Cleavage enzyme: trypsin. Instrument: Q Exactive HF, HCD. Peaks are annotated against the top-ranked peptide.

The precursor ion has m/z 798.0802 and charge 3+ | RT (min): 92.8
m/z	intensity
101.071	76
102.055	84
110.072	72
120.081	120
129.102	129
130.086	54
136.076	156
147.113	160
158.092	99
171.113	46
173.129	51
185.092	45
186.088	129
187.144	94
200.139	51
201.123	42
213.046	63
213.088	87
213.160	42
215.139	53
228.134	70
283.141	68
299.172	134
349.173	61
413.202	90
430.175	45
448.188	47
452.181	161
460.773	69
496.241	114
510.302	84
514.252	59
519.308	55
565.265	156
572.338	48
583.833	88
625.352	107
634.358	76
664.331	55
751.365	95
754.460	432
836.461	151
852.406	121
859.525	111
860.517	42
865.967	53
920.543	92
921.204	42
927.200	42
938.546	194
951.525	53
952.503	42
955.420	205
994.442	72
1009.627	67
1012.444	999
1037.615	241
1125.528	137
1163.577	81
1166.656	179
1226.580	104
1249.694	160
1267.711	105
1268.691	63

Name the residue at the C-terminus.
Lysine, i.e. K.

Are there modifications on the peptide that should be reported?
No.

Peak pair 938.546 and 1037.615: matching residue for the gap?
It works out to 99.069, which fits valine (V) (residue mass 99.068).

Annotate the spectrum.
ion	m/z
E immonium	102.055
y1-H2O	129.102
y1-NH3	130.086
y1	147.113
a2	158.092
int LG	171.113
int SL-CO	173.129
int PS	185.092
b2	186.088
int TL-CO	187.144
int SL	201.123
int IV	213.160
int TL	215.139
y5 2+	283.141
b3	299.172
y3	349.173
int PSVE	413.202
y4	452.181
b9-H2O 2+	460.773
b10-H2O 2+	510.302
int PSVET	514.252
b10 2+	519.308
y5	565.265
b11 2+	583.833
b12-H2O 2+	625.352
b12 2+	634.358
y6	664.331
y7	751.365
b7	754.460
y8	852.406
b9-H2O	920.543
b9	938.546
y9	955.420
y10-H2O	994.442
y10	1012.444
b10	1037.615
y11	1125.528
b11	1166.656
y12	1226.580
b12-H2O	1249.694
b12	1267.711

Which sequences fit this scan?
{"NAIVRSLPSVETLGCTSVICSDK": "99%"}

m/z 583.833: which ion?
Peak at m/z 583.833, assigned b11 2+: the first 11 residues (NAIVRSLPSVE), charge 2+.

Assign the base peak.
m/z 1012.444 is assigned as y10, that is, the last 10 residues (GCTSVICSDK), charge 1+.